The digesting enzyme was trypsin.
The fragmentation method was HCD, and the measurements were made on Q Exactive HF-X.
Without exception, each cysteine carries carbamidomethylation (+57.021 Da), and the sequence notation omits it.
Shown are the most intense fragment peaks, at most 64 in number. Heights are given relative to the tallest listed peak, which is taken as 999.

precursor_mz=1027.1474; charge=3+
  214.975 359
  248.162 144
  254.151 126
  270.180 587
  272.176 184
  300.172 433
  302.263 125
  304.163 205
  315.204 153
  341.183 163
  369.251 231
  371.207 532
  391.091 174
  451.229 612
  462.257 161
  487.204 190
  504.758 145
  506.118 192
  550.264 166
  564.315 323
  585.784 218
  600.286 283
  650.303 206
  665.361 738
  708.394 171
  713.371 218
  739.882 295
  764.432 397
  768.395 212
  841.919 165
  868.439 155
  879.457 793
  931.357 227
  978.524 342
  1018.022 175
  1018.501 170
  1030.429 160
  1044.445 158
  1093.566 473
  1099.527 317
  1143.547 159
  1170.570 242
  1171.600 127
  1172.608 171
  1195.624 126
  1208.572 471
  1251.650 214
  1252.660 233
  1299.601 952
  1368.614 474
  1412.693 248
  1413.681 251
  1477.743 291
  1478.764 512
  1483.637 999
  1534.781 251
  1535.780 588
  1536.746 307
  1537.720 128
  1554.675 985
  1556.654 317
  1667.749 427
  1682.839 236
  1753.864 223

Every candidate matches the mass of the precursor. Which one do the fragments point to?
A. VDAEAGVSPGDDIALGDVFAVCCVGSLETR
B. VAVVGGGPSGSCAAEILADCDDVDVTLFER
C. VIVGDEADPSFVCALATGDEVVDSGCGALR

B (VAVVGGGPSGSCAAEILADCDDVDVTLFER). How many b and y ions does each candidate match? 0 for A, 19 for B and 1 for C.

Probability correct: 0.99
Fragment assignments: y12 at 1483.637, y13 at 1554.675, b15 at 1299.601, y7 at 879.457, y5 at 665.361, y3 at 451.229, b3 at 270.180, y11 at 1368.614, y9 at 1093.566, y10 at 1208.572, y14 at 1667.749, y6 at 764.432, y8 at 978.524, y4 at 564.315, b13 at 1099.527, b16 at 1412.693, b14 at 1170.570, b4 at 369.251, y2 at 304.163, int DCDD at 506.118, int DCD at 391.091